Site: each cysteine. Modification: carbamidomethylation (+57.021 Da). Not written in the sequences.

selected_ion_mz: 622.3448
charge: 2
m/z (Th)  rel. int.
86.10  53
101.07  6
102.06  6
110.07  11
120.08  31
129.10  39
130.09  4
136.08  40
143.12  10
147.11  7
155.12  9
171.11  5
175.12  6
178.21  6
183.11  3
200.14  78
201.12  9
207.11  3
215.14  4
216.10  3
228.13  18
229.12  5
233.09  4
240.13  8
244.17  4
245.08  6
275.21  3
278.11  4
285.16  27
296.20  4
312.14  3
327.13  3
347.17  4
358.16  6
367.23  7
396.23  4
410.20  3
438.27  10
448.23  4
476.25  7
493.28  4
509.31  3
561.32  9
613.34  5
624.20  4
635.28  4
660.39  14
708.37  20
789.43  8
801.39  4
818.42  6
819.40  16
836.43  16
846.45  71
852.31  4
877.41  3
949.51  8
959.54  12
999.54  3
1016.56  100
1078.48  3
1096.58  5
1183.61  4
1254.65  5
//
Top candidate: [Acetyl]-GKGLWKLEN[Deamidated]R
Reliability: 0.99
Alternatives: none in contention
Modifications: acetylation on the N-terminus and deamidation on N9; Formula: C56H90N16O16; Theoretical neutral mass: 1242.6721 Da; Mass error: +2.4 ppm; Matched intensity: 51%; Bond coverage: 4 of 9
Fragment annotation: [(175.12, "y1"), (846.45, "y6"), (959.54, "y7"), (1016.56, "y8"), (228.13, "b2"), (285.16, "b3"), (999.54, "y8-NH3"), (200.14, "a2"), (613.34, "prec-H2O²⁺"), (143.12, "int. GL-CO"), (171.11, "int. GL"), (245.08, "int. EN[Deamidated]"), (358.16, "int. LEN[Deamidated]"), (86.10, "immonium L/I"), (102.06, "immonium E")]

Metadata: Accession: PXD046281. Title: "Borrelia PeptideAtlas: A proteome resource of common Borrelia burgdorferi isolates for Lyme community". Source species: Borreliella burgdorferi. Sample details: run type: fraction series; strain: B31-5A4; extract: total proteome, high pH reversed-phase fractionation; fraction: fraction 6.